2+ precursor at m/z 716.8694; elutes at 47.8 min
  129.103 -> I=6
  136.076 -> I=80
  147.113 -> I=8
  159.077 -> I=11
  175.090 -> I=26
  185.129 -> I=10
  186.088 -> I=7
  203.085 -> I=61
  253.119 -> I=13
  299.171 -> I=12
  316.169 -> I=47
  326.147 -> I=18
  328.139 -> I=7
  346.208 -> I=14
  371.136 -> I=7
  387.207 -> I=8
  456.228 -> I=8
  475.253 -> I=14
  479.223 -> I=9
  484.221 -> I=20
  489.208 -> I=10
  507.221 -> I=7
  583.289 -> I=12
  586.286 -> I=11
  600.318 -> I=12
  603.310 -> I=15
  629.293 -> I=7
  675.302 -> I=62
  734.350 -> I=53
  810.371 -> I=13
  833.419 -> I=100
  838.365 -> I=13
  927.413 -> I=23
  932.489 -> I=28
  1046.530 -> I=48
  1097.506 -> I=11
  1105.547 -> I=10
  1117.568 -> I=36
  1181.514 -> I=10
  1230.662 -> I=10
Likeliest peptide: MALANVVMQEAQK
How sure: 0.99
Lower-ranked matches: none close
Intensity explained: 64%
Bond coverage: 10 of 12
Protein match: Condensin-2 complex subunit D3 (NCAPD3, P42695)
Observed mass: 1431.724 Da
Order not fixed by the main ion series: M1-A2, A11-Q12
Fragment ions:
  129.103 -> I=6 [y1-H2O]
  136.076 -> I=80 [?]
  147.113 -> I=8 [y1]
  159.077 -> I=11 [?]
  175.090 -> I=26 [a2]
  185.129 -> I=10 [internal-AL]
  186.088 -> I=7 [internal-AN]
  203.085 -> I=61 [b2]
  253.119 -> I=13 [?]
  299.171 -> I=12 [internal-LAN]
  316.169 -> I=47 [b3]
  326.147 -> I=18 [?]
  328.139 -> I=7 [?]
  346.208 -> I=14 [y3]
  371.136 -> I=7 [?]
  387.207 -> I=8 [b4]
  456.228 -> I=8 [?]
  475.253 -> I=14 [y4]
  479.223 -> I=9 [?]
  484.221 -> I=20 [b5-NH3]
  489.208 -> I=10 [?]
  507.221 -> I=7 [?]
  583.289 -> I=12 [b6-NH3]
  586.286 -> I=11 [y5-NH3]
  600.318 -> I=12 [b6]
  603.310 -> I=15 [y5]
  629.293 -> I=7 [?]
  675.302 -> I=62 [?]
  734.350 -> I=53 [y6]
  810.371 -> I=13 [?]
  833.419 -> I=100 [y7]
  838.365 -> I=13 [?]
  927.413 -> I=23 [?]
  932.489 -> I=28 [y8]
  1046.530 -> I=48 [y9]
  1097.506 -> I=11 [?]
  1105.547 -> I=10 [?]
  1117.568 -> I=36 [y10]
  1181.514 -> I=10 [?]
  1230.662 -> I=10 [y11]

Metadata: The sample derives from Homo sapiens. The spectra were recorded with HCD fragmentation.